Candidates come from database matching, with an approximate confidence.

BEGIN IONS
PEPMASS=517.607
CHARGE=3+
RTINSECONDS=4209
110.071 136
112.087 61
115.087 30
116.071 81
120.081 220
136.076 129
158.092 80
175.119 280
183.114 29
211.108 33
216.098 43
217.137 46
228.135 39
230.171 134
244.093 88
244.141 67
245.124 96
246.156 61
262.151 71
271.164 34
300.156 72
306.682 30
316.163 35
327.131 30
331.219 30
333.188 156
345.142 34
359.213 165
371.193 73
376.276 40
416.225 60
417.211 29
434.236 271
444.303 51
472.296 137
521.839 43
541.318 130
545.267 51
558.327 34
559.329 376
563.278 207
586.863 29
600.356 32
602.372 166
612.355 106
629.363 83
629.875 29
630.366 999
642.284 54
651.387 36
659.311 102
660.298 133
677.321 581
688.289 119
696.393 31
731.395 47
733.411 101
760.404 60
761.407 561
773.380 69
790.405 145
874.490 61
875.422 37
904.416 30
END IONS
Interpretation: (+229.16)-EISAMINETASR (very high, 99%)
Cleavages seen: 11 of 11; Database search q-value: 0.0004; Residues the ladder does not order: none
Fragment ions: {"112.087": "imm R-17", "158.092": "y1-17", "175.119": "y1", "216.098": "internal NE-28", "228.135": "internal IN", "230.171": "whole tag", "244.093": "internal NE", "244.141": "y2-18", "245.124": "y2-17", "262.151": "y2", "316.163": "y3-17", "327.131": "internal NET-18", "331.219": "a1", "333.188": "y3", "345.142": "internal NET", "359.213": "b1", "416.225": "y4-18", "417.211": "y4-17", "434.236": "y4", "444.303": "a2", "472.296": "b2", "541.318": "b3-18", "545.267": "y5-18", "559.329": "b3", "563.278": "y5", "602.372": "a4", "612.355": "b4-18", "630.366": "b4", "659.311": "y6-18", "660.298": "y6-17", "677.321": "y6", "733.411": "a5", "761.407": "b5", "773.380": "y7-17", "790.405": "y7", "874.490": "b6", "904.416": "y8-17"}

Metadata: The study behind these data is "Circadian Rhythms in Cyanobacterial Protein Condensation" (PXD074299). The sample comes from Synechococcus elongatus PCC 7942 = FACHB-805. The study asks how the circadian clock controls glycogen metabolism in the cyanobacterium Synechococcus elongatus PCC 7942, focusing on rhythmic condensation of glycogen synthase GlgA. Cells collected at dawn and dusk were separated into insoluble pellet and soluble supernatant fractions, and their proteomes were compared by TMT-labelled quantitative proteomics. The sample: strain: PCC 7942; time: dawn; extract: soluble supernatant fraction. Protease used: trypsin. Instrument used: Orbitrap Fusion Lumos. Fragmentation used: HCD.